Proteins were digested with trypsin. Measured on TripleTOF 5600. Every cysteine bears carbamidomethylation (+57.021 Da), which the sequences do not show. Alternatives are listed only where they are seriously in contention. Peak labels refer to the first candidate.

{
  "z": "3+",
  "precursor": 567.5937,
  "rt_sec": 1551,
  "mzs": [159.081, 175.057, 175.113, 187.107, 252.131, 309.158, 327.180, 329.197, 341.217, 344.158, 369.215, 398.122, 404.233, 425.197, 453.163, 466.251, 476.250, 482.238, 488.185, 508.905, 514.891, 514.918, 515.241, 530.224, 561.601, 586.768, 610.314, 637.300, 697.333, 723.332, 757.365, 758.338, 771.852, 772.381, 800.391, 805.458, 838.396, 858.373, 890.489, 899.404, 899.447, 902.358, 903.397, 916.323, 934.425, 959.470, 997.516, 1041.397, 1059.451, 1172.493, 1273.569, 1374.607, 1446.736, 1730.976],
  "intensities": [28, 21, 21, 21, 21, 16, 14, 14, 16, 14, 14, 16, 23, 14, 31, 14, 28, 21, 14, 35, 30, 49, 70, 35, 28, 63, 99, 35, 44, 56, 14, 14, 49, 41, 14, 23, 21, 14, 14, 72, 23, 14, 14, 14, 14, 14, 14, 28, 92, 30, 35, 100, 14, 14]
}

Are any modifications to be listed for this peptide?
Nope.

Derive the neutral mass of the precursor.
The value is 1699.759 Da, the product of (m/z − 1.00728) and 3.

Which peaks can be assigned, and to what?
610.314 -> y4, 899.404 -> y7, 1059.451 -> y8, 530.224 -> y8++, 586.768 -> y9++, 1273.569 -> y10, 1374.607 -> y11, 723.332 -> y12++, 771.852 -> y13++, 309.158 -> b4-H2O, 561.601 -> precursor-H2O+++

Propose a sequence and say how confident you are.
TGPATTICSSDKFCR
Conf.: near certain